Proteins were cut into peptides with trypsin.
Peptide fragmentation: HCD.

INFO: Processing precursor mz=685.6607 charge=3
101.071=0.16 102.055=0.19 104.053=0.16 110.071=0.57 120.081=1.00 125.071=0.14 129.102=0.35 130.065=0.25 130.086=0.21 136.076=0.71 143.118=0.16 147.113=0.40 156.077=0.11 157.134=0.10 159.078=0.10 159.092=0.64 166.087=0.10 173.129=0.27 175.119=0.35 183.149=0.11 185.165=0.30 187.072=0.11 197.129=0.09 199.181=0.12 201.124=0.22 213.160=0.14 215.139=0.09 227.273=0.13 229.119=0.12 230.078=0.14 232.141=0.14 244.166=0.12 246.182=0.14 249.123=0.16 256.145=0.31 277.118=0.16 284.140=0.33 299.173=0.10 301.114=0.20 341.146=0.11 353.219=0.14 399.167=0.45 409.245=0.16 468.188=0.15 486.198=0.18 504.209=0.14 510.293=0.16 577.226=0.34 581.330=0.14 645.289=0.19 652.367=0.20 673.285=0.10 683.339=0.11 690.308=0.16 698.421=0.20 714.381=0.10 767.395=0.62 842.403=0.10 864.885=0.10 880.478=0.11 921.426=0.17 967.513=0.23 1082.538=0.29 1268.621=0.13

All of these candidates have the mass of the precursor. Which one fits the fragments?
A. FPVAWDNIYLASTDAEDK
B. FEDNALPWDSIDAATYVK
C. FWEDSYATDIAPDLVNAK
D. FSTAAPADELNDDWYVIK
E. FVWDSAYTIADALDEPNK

B, FEDNALPWDSIDAATYVK. Number of matched b and y ions: 1 for A, 15 for B, 1 for C, 1 for D and 1 for E.

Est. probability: 99%
Interpreted peaks:
102.055 → immonium E
120.081 → immonium F
129.102 → y1-H2O
130.086 → y1-NH3
136.076 → immonium Y
147.113 → y1
159.078 → int. DA-CO
159.092 → immonium W
173.129 → int. SI-CO
187.072 → int. DA
201.124 → int. SI
229.119 → int. ID
230.078 → int. DN
246.182 → y2
249.123 → a2
256.145 → int. PW-CO
277.118 → b2
284.140 → int. PW
299.173 → int. NAL
301.114 → int. DNA
399.167 → int. PWD
409.245 → y3
486.198 → int. PWDS
510.293 → y4
577.226 → b5
581.330 → y5
652.367 → y6
673.285 → b6-NH3
683.339 → y12^2+
690.308 → b6
767.395 → y7
880.478 → y8
967.513 → y9
1082.538 → y10
1268.621 → y11